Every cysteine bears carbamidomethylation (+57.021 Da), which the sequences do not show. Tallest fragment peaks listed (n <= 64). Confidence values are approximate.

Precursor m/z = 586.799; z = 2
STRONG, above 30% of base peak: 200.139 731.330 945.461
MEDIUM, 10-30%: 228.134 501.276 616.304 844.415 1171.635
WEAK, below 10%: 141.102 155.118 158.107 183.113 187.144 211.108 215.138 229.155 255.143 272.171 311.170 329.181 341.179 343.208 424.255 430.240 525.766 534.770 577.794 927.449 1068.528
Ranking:
1. NITLDDASAPR	99%
Intensity explained: 87%
Neutral mass: 1171.583 Da
Fragment annotation: 272.171 is y(2), 343.208 is y(3), 430.240 is y(4), 501.276 is y(5), 616.304 is y(6), 731.330 is y(7), 844.415 is y(8), 945.461 is y(9), 228.134 is b(2), 329.181 is b(3), 255.143 is y(2)-17, 927.449 is y(9)-18, 211.108 is b(2)-17, 311.170 is b(3)-18, 424.255 is b(4)-18, 200.139 is a(2), 577.794 is parent-18^2+, 187.144 is internal IT-28, 215.138 is internal IT

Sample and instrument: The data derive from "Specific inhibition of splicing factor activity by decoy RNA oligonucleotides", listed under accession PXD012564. The material is from Homo sapiens. Sample details: strain: HEK293; material: nuclear extract; extract: biotinylated RNA oligonucleotide pull-down. Enzyme: trypsin. The measurements were made on Q Exactive. The peak lists were processed by MaxQuant, which moves fragments of known charge to their 1+ m/z.